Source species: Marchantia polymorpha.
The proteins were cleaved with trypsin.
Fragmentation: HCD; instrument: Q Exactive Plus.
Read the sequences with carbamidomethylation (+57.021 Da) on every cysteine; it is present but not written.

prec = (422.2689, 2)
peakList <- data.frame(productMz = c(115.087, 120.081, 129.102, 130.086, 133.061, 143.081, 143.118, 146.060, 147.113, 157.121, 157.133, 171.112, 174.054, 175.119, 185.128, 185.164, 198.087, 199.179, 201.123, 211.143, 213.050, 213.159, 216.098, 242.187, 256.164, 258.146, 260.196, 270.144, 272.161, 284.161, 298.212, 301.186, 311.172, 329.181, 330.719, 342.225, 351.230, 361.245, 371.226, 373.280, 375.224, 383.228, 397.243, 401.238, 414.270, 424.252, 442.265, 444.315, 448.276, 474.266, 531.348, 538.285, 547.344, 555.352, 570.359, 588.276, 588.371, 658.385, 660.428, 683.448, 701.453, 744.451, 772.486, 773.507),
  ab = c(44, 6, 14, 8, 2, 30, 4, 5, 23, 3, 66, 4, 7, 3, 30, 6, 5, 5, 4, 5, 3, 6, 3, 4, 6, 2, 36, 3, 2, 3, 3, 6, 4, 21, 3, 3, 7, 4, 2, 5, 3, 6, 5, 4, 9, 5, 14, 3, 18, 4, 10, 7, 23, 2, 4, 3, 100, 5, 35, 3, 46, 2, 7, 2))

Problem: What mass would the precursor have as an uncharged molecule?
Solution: Computed: 842.523 Da. Method: (m/z − 1.00728) × 2.

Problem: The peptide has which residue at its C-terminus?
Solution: The residue is lysine (K).

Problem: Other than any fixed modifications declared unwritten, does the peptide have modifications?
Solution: Modifications to report: none.

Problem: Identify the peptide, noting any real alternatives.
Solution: AAIGSALLK [very high]

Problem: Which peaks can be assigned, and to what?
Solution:
y1 147.113
y2 260.196
y3 373.280
y4 444.315
y5 531.348
y6 588.371
y7 701.453
y7++ 351.230
y8 772.486
b2 143.081
b3 256.164
y1-H2O 129.102
y1-NH3 130.086
y2-H2O 242.187
y6-H2O 570.359
y7-H2O 683.448
y7-H2O++ 342.225
a2 115.087
internal-IG-CO 143.118
internal-AI-CO 157.133
internal-IG 171.112
internal-AI 185.128
internal-GSA-H2O 198.087
internal-GSA 216.098
internal-IGS 258.146
internal-SAL 272.161
internal-ALL 298.212
internal-AIGS 329.181